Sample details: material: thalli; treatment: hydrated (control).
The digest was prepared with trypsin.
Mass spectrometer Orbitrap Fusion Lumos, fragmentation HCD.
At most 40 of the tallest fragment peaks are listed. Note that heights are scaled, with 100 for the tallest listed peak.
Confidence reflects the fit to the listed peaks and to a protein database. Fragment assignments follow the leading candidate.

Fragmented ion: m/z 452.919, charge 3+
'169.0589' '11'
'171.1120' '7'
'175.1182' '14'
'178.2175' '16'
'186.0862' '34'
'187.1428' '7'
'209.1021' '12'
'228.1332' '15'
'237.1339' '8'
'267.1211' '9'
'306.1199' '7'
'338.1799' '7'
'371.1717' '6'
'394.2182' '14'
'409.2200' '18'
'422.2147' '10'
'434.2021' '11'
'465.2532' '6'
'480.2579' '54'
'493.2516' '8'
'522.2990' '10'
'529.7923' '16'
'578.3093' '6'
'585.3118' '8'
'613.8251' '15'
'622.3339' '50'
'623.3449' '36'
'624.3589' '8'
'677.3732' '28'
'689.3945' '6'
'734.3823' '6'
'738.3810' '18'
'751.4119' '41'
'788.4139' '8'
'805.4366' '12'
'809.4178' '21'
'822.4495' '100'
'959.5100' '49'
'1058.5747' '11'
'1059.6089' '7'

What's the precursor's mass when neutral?
(m/z − 1.00728) × 3 = 1355.735 Da.

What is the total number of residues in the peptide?
12 residues in total.

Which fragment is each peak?
- y1, 175.1182
- y6, 751.4119
- y7, 822.4495
- y8, 959.5100
- y8(2+), 480.2579
- y9, 1058.5747
- y9(2+), 529.7923
- y11(2+), 622.3339
- b2, 171.1120
- y6-NH3, 734.3823
- y10-NH3(2+), 585.3118
- y11-NH3(2+), 613.8251
- internal-GQ, 186.0862
- internal-HA, 209.1021
- internal-QV, 228.1332
- internal-VH, 237.1339
- internal-VHAT, 409.2200
- internal-GQVH, 422.2147

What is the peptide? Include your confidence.
IGQVHATNITFR (prob. 0.99)

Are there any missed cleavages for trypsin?
No, none.

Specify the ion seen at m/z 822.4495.
m/z 822.4495 is identified as y7, representing the last 7 residues (ATNITFR), charge 1+.